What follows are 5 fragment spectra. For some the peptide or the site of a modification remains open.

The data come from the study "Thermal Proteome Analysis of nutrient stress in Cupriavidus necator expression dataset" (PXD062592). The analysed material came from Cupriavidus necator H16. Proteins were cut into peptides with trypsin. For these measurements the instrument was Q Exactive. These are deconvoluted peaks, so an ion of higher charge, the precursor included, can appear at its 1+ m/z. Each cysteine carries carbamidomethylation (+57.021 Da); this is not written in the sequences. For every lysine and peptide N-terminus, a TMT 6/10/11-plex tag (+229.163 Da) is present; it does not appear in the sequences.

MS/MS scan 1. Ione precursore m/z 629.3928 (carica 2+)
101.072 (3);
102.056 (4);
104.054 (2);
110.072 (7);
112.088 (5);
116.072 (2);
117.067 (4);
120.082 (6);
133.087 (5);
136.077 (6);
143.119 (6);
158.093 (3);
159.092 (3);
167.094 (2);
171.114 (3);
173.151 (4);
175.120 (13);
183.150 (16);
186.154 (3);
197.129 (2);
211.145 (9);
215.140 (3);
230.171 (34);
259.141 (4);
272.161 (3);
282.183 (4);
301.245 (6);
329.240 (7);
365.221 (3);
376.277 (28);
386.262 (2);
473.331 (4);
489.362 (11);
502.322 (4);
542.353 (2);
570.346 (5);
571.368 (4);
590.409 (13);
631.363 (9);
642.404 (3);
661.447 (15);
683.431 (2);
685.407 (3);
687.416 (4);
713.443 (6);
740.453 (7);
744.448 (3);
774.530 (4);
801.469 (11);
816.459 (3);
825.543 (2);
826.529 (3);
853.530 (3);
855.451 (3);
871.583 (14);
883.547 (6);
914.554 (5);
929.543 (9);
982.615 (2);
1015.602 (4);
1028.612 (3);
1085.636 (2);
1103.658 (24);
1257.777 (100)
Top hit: VLEAALGVTR 0.90
Neutral mass: 1256.771 Da
Peptide ends: one end was not made by the enzyme
Annotated peaks:
imm. E: 102.056
imm. R-NH3: 112.088
y1-NH3: 158.093
y1: 175.120
intact tag: 230.171
y2-NH3: 259.141
a1: 301.245
b1: 329.240
b3: 571.368
b4: 642.404
y7: 687.416
b5: 713.443
y8: 816.459
b6: 826.529
b7: 883.547
y9: 929.543
b8: 982.615
precursor: 1257.777

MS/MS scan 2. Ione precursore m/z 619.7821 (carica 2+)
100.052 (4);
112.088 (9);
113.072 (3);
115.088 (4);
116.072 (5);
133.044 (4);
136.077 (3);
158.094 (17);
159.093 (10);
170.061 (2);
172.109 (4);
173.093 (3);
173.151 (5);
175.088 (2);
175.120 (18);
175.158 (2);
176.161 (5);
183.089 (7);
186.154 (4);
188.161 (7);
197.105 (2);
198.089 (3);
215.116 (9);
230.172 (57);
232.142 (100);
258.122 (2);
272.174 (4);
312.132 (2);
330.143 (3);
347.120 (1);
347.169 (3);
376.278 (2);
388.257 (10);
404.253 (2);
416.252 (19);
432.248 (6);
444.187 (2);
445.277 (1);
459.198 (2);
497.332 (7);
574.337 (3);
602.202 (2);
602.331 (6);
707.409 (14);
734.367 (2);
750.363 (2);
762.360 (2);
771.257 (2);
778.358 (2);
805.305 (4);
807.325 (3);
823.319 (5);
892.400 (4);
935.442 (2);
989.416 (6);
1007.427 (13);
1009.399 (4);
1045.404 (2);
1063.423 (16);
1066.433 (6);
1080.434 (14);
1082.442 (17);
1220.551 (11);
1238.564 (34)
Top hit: WW(ox)CNDGR 0.60
Neutral mass: 1237.550 Da
Annotated peaks:
imm. R-NH3: 112.088
imm. C(cam): 133.044
y1-NH3: 158.094
imm. W: 159.093
y1: 175.120
y2-NH3: 215.116
intact tag: 230.172
y2: 232.142
y3-NH3: 330.143
y3: 347.169
a1: 388.257
b1: 416.252
y4-NH3: 444.187
a3: 750.363
b3: 778.358
y6-H2O: 805.305
y6: 823.319
b4: 892.400
b5-H2O: 989.416
b5: 1007.427
precursor: 1238.564

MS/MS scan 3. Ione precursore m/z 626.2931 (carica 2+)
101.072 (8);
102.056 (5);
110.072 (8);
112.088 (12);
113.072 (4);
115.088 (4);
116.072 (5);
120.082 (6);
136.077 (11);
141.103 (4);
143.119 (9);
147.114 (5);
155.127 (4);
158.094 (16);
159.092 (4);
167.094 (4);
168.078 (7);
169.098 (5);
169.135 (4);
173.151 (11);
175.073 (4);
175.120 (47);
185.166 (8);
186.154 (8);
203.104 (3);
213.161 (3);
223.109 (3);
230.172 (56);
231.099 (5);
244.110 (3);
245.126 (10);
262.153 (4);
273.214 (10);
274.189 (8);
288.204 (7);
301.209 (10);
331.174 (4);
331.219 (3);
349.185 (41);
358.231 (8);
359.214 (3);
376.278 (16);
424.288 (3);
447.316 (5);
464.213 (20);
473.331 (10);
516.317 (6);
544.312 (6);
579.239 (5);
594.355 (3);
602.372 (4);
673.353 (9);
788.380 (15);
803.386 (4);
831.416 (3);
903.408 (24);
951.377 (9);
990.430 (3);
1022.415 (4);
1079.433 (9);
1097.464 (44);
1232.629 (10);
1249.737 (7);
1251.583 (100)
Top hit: AGWQ(deam)DDSSR 0.99
Neutral mass: 1250.572 Da
Annotated peaks:
imm. R-NH3: 112.088
y1-NH3: 158.094
imm. W: 159.092
y1: 175.120
intact tag: 230.172
y2-NH3: 245.126
y2: 262.153
a1: 273.214
b1: 301.209
y3-H2O: 331.174
y3: 349.185
b2: 358.231
y4: 464.213
a3: 516.317
b3: 544.312
y5: 579.239
b4: 673.353
b5: 788.380
b6: 903.408
y8: 951.377
precursor: 1251.583

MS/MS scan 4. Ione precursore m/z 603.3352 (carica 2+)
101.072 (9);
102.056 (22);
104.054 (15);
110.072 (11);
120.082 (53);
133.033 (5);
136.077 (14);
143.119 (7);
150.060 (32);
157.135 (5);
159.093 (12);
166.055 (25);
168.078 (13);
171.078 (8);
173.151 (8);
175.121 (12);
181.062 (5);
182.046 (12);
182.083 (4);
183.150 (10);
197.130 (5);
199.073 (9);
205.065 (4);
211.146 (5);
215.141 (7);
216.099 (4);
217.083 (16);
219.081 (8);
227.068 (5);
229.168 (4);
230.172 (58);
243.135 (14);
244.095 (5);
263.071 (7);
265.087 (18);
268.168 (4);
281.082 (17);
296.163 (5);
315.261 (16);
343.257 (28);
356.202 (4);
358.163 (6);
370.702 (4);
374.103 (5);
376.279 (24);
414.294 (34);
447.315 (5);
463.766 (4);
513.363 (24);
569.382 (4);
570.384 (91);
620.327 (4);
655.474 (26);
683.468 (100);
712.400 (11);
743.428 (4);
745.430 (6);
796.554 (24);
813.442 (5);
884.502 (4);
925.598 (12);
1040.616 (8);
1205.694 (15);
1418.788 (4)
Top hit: IAVGLLEDM(ox) 0.99
Neutral mass: 1204.656 Da
Peptide ends: one end was not made by the enzyme
Annotated peaks:
imm. E: 102.056
imm. M: 104.054
y1: 166.055
int(LE-CO): 215.141
y2-CH4SO: 217.083
intact tag: 230.172
int(LE): 243.135
y2-H2O: 263.071
y2: 281.082
a1: 315.261
b1: 343.257
int(LED): 358.163
b2: 414.294
b3: 513.363
b4: 570.384
a5: 655.474
b5: 683.468
b6: 796.554
b7: 925.598
b8: 1040.616

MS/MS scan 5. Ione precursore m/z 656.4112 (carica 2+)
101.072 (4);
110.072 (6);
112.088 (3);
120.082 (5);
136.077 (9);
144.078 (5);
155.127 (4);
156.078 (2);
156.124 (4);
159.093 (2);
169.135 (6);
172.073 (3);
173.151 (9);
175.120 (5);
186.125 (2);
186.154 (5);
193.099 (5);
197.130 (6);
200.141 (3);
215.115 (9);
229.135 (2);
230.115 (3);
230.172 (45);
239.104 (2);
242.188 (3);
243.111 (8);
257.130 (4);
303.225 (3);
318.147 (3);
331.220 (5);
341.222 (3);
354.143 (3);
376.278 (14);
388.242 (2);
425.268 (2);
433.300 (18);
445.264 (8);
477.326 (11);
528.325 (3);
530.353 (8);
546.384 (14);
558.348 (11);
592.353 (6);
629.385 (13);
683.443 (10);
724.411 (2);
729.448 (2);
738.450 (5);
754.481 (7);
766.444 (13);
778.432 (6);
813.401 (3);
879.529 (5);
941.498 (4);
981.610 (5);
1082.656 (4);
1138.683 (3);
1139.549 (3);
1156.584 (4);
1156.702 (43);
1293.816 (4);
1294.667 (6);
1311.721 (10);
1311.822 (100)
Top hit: TGGIAHLGK 0.99
Neutral mass: 1310.808 Da
Peptide ends: one end was not made by the enzyme
Annotated peaks:
imm. H: 110.072
intact tag: 230.172
a1: 303.225
b1: 331.220
y1: 376.278
b2: 388.242
y2: 433.300
b3: 445.264
a4: 530.353
y3: 546.384
b4: 558.348
b5: 629.385
y4: 683.443
a6: 738.450
y5: 754.481
b6: 766.444
b7: 879.529
y8: 981.610
precursor: 1311.822